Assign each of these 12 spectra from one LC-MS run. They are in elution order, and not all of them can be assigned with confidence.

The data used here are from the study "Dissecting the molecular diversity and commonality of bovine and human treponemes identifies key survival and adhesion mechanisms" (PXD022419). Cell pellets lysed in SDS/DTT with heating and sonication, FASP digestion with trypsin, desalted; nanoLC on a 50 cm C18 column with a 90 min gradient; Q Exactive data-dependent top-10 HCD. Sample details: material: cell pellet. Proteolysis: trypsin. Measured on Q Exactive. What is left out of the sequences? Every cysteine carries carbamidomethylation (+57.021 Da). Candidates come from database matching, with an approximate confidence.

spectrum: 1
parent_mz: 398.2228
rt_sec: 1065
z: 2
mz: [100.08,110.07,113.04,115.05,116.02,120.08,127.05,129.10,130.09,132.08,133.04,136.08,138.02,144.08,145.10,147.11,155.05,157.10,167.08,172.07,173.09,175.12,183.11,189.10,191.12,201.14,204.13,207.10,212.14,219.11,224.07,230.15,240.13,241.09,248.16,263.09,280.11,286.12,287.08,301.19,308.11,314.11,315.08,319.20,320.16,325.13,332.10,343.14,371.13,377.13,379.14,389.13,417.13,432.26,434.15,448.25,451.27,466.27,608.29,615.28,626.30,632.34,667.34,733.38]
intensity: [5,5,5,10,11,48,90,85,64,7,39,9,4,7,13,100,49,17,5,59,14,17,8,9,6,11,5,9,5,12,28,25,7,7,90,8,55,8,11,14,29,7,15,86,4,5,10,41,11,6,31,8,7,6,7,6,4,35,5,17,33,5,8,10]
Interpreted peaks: imm F at 120.08; y1-H2O at 129.10; y1-NH3 at 130.09; y1 at 147.11; y2 at 204.13; b2-H2O at 212.14; b2 at 230.15; y6 at 667.34
Call: KTTFNGK
Confidence: possible
Next best: n/a
Measured neutral mass: 794.431 Da
Probably co-isolated: GNCFATK [z=2] - b2 at 172.07; y2 at 248.16; y3 at 319.20; b3 at 332.10; y4 at 466.27; y5 at 626.30

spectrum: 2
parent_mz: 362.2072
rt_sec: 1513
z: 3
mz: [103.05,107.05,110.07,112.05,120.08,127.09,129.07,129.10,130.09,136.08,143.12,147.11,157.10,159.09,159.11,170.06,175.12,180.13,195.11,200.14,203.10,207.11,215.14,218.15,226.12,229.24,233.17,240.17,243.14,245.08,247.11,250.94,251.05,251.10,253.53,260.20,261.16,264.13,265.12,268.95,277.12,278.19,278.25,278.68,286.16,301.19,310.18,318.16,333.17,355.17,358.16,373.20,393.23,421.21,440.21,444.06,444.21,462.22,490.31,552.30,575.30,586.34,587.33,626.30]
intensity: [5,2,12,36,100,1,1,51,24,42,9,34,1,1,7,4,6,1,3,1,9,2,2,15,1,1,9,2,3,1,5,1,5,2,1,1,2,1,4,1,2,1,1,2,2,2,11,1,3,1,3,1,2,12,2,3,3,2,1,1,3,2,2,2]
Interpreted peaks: imm F at 120.08; b2++ at 129.10; y1-NH3 at 130.09; imm Y at 136.08; y1 at 147.11; internal EL-CO at 215.14; b2-NH3 at 240.17; internal EL at 243.14; internal FE at 277.12; y2 at 310.18; y3-H2O at 421.21; y4 at 552.30
Call: KKFELEYK
Confidence: unlikely
Next best: n/a
Measured neutral mass: 1083.600 Da

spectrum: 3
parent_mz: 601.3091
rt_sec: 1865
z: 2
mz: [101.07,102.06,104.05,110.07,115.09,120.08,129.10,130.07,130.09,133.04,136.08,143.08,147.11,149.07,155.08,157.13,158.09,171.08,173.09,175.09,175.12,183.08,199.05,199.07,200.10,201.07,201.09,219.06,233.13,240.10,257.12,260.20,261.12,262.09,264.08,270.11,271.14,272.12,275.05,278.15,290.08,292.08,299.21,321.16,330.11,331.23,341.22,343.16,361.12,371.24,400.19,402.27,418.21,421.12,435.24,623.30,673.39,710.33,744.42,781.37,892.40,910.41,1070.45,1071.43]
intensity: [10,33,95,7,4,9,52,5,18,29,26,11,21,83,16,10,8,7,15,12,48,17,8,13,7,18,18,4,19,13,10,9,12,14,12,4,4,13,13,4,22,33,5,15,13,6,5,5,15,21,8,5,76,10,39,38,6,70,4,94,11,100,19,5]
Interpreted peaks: imm Q at 101.07; a1 at 102.06; y1-H2O at 129.10; y1-NH3 at 130.09; y1 at 147.11; a2 at 173.09; b2-H2O at 183.08; b2 at 201.09; y2 at 260.20; y3 at 331.23; y4 at 402.27; y7 at 673.39; y8 at 744.42
Call: EAEQAAAEAALK
Confidence: probable
Next best: n/a
PTMs: none
Bonds covered: 7 of 11
Source protein: Ribonuclease 3 (rnc, A0AA87TFY5)
Protein positions: 229-240
Measured neutral mass: 1200.604 Da
Order taken from the database: E1-A2, E3-Q4, A6-E8
Probably co-isolated: MCEASGMPYR [z=2] - y1 at 175.12; b2 at 292.08; b3 at 421.12; y3 at 435.24; y5 at 623.30; y6 at 710.33; y7 at 781.37; y8 at 910.41

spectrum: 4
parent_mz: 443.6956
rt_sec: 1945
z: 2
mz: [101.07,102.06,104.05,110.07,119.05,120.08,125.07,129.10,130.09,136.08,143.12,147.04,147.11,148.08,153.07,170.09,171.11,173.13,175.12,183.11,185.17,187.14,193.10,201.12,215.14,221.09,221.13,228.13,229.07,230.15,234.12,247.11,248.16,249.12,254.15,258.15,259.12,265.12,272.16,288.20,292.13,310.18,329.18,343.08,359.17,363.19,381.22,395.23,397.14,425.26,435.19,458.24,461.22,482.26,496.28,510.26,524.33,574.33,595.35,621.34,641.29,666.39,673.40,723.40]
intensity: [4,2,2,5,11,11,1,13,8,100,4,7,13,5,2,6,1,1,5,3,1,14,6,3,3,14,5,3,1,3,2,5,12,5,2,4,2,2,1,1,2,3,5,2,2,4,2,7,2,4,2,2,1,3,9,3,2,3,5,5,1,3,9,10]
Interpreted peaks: imm E at 102.06; imm M at 104.05; imm F at 120.08; y1-H2O at 129.10; y1-NH3 at 130.09; y1 at 147.11; b2-NH3 at 229.07; y2-H2O at 258.15; y3 at 363.19; prec-NH3++ at 435.19; y4 at 510.26; y5 at 641.29
Call: NMMFSEK
Confidence: likely
Next best: n/a
Measured neutral mass: 885.377 Da

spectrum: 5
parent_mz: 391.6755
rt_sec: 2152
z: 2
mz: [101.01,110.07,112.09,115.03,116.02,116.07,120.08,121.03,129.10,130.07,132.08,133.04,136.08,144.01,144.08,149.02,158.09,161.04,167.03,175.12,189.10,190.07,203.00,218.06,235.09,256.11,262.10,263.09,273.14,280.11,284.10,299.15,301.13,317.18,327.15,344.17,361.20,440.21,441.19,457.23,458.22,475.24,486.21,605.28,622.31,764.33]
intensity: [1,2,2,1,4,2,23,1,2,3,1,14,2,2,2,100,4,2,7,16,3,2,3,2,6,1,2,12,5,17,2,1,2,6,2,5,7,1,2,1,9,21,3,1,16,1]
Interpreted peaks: none made
Call: no reliable match
Measured neutral mass: 781.336 Da

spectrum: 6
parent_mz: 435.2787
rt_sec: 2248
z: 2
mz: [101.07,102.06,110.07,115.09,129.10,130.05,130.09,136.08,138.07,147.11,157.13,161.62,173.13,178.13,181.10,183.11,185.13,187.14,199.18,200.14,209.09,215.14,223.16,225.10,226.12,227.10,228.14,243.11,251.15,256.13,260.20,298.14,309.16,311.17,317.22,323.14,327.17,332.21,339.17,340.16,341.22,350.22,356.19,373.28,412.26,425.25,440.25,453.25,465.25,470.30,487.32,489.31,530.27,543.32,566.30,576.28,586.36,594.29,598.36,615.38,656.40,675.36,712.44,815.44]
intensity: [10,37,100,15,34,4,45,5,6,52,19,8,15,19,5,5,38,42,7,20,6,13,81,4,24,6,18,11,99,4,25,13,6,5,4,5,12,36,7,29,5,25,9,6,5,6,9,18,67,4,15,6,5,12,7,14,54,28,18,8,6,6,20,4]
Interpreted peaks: y1-H2O at 129.10; y1-NH3 at 130.09; y1 at 147.11; a2 at 157.13; b2 at 185.13; y2 at 260.20; y5 at 489.31; y6 at 586.36
Call: IAVPGTALK
Confidence: probable
Next best: n/a
PTMs: none
Bonds covered: 5 of 8
Source protein: UDP-N-acetylmuramoylalanine--D-glutamate ligase (murD, A0AA87NQ81)
Protein positions: 286-294
Measured neutral mass: 868.543 Da
Order taken from the database: I1-A2, G5-A7
Probably co-isolated: HLVDEPQNLIK [z=3] - b2 at 251.15; b3 at 350.22; y3 at 373.28; b4 at 465.25; y4 at 487.32; b5 at 594.29; y5 at 615.38; y6 at 712.44

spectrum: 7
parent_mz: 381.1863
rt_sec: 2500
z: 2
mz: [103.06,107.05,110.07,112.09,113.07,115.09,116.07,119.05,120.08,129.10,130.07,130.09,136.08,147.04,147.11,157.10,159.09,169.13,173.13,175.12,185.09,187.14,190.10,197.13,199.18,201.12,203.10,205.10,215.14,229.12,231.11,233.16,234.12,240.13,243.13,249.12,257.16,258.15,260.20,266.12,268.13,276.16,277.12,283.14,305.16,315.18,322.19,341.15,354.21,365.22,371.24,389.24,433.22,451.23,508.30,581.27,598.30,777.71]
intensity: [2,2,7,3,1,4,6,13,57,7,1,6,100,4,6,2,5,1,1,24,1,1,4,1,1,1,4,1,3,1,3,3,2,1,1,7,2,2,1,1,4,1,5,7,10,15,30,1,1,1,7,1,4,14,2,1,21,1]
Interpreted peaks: none made
Call: none found
Measured neutral mass: 760.358 Da

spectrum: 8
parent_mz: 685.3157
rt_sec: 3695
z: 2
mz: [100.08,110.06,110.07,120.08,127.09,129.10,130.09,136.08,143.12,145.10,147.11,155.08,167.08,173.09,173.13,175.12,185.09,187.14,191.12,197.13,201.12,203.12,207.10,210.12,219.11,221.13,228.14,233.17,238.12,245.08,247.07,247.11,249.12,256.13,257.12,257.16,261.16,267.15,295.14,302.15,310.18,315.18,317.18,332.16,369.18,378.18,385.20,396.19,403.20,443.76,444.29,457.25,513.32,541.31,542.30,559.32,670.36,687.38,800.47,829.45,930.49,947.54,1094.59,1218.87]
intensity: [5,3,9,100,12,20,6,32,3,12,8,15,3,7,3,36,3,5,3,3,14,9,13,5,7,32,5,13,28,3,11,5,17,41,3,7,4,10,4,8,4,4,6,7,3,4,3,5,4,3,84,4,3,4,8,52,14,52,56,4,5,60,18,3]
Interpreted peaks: imm F at 120.08; y1-H2O at 129.10; y1-NH3 at 130.09; imm Y at 136.08; y1 at 147.11; b2 at 247.07; y2 at 310.18; y3 at 457.25; y7 at 829.45
Call: MDYMTASLFYK
Confidence: possible
Next best: n/a
Measured neutral mass: 1368.617 Da

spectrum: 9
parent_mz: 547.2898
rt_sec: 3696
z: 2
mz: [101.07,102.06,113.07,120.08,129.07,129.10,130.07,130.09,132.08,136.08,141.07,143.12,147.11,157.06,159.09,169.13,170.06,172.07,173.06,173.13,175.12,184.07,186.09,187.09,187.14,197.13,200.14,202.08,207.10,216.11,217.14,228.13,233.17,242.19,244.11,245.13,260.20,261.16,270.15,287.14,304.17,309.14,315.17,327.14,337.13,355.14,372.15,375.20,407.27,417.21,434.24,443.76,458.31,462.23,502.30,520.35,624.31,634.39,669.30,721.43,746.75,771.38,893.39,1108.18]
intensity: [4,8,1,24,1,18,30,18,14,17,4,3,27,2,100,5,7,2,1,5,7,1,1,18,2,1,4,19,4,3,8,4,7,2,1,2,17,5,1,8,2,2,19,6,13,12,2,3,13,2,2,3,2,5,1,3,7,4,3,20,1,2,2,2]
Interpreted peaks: a1 at 102.06; imm F at 120.08; y1-H2O at 129.10; y1-NH3 at 130.09; y1 at 147.11; imm W at 159.09; internal SN-H2O at 184.07; internal NL-CO at 200.14; internal SN at 202.08; internal GW-CO at 216.11; internal NL at 228.13; internal LF-CO at 233.17; y2-H2O at 242.19; internal GW at 244.11; y2 at 260.20; internal LF at 261.16; internal SNL at 315.17; b3-H2O at 355.14; internal NLF at 375.20; y3 at 407.27; internal SNLF at 462.23; y4 at 520.35; y5 at 634.39; b6-H2O at 669.30; y6 at 721.43
Call: EGWSNLFLK
Confidence: confident
Next best: n/a
PTMs: none
Bonds covered: 6 of 8
Source protein: AB hydrolase-1 domain-containing protein (HMPREF9195_00587, A0AA87TFS0)
Protein positions: 118-126
Measured neutral mass: 1092.565 Da
Order taken from the database: E1-W3

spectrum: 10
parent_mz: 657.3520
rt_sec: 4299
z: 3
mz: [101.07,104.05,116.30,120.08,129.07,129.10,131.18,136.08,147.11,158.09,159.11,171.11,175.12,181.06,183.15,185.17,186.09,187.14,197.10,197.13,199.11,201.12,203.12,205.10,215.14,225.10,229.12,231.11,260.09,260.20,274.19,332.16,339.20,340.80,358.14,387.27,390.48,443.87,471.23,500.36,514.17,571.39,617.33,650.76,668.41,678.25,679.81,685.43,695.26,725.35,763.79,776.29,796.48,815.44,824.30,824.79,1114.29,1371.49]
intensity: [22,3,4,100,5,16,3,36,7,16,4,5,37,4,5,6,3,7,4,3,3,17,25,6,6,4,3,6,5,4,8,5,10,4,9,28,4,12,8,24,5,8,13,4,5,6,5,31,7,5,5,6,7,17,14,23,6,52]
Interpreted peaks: imm Q at 101.07; imm M at 104.05; y1-H2O at 129.10; y1 at 147.11; a2 at 203.12; b2 at 231.11; y2 at 260.20; b3 at 332.16; y5 at 617.33; y7 at 815.44
Call: MVTPLQLSGDIPTPMELK
Confidence: likely
Next best: n/a
Measured neutral mass: 1969.034 Da

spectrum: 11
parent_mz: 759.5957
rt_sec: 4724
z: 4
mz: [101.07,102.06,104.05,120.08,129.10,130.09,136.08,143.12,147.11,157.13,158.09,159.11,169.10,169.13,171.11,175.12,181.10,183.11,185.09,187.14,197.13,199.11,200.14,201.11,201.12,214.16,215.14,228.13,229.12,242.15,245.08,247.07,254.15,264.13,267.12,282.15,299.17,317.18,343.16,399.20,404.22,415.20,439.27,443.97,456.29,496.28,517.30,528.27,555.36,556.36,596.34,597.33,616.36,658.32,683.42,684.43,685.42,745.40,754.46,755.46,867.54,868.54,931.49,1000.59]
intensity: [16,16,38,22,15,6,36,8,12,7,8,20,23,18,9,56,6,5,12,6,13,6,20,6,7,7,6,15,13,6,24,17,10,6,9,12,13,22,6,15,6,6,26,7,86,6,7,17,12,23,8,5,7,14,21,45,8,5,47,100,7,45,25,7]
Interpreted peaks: none made
Call: none found
Measured neutral mass: 3034.354 Da

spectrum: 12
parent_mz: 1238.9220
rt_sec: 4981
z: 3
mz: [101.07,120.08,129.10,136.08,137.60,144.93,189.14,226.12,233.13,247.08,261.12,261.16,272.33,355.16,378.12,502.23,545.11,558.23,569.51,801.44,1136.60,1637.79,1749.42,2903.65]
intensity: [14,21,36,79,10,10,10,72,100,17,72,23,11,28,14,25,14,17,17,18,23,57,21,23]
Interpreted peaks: imm Q at 101.07; imm F at 120.08; y1-H2O at 129.10; imm Y at 136.08; y2 at 261.16; internal PQE at 355.16; internal MDM at 378.12; y7 at 801.44; y10 at 1136.60; y14 at 1637.79
Call: EKYTESGAAVMDMYQPYLPQEFFSTAEVQLNK
Confidence: possible
Next best: n/a
Measured neutral mass: 3713.744 Da